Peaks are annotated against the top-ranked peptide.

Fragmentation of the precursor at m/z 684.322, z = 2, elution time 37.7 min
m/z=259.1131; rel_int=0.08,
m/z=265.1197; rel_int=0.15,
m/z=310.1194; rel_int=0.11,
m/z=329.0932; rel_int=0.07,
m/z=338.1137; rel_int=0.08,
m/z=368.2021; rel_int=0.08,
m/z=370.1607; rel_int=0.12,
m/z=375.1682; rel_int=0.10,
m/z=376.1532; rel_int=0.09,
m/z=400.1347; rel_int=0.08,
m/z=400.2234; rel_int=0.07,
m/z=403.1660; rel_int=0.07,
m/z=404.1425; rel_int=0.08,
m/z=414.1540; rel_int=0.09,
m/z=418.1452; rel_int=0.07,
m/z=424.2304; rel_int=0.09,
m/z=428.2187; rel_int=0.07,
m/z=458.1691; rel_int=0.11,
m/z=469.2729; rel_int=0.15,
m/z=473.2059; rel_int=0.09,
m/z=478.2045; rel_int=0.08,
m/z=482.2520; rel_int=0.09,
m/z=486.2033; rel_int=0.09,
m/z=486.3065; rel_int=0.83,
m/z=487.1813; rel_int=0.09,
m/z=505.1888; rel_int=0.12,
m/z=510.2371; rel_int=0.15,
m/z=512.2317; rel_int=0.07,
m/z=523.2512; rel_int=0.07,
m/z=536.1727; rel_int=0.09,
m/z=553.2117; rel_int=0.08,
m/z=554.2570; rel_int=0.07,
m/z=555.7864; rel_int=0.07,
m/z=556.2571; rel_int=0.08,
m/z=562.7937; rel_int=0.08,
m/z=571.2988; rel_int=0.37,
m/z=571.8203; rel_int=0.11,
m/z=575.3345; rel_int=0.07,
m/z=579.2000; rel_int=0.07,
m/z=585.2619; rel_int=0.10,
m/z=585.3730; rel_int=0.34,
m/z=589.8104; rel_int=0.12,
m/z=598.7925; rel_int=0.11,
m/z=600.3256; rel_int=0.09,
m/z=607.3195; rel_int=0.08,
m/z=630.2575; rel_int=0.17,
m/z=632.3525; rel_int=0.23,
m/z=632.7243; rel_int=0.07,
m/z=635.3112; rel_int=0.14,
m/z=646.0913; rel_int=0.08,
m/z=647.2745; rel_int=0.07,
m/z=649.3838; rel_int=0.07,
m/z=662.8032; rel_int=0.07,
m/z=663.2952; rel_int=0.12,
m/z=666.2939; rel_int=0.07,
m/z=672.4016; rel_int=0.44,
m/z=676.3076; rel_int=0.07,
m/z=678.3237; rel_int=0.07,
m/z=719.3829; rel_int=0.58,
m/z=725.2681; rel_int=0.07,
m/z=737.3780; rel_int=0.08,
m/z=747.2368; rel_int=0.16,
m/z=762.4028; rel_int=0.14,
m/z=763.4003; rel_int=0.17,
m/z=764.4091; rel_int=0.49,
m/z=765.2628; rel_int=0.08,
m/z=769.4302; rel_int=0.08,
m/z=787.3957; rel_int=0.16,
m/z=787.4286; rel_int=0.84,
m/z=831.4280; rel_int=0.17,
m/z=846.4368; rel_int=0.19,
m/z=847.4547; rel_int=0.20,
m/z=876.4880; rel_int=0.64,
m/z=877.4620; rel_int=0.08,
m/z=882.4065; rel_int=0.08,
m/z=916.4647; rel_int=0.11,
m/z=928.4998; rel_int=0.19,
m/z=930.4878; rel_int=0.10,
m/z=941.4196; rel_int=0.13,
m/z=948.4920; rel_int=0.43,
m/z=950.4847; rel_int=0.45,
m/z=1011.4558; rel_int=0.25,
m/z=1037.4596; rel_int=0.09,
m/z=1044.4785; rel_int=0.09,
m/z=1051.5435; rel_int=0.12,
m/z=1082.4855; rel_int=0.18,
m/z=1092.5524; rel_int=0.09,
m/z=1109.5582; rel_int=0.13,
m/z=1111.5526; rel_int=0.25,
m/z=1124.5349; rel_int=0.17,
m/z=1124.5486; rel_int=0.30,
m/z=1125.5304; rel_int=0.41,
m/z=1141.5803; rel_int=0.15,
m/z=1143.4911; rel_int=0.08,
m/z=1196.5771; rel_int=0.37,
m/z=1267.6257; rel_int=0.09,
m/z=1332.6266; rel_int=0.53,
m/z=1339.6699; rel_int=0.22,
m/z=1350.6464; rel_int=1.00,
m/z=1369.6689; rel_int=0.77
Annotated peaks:
486.3065	y4
585.3730	y5
672.4016	y6
787.4286	y7
950.4847	y8
1124.5349	y9
418.1452	b3
469.2729	y4-NH3
769.4302	y7-H2O
554.2570	y9-NH3^2+
400.1347	b3-H2O
765.2628	b6-H2O
Candidate sequences:
1. ENC[+71.0371]YDSVPITR [99%]
Modifications: propionamide on C3
Elemental formula: C57H90N16O21S
Calculated monoisotopic mass: 1366.6187 Da
Cleavages seen: 6 of 10
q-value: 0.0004
From protein: Coronin-2A (CORO2A, Q92828)
Protein's organism: Homo sapiens
Measured neutral mass: 1366.629 Da

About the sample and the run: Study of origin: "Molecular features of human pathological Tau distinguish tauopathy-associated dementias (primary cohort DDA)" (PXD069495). In terms of species, the sample is from Homo sapiens. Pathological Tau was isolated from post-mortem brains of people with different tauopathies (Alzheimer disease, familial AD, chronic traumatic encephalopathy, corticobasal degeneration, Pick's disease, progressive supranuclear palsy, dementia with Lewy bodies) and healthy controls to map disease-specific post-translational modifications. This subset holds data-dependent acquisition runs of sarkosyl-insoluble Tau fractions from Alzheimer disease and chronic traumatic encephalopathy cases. Experimental condition: material: cerebral cortex; clinical group: chronic traumatic encephalopathy; extract: sarkosyl-insoluble fraction. The digest was prepared with trypsin. Run on timsTOF Pro.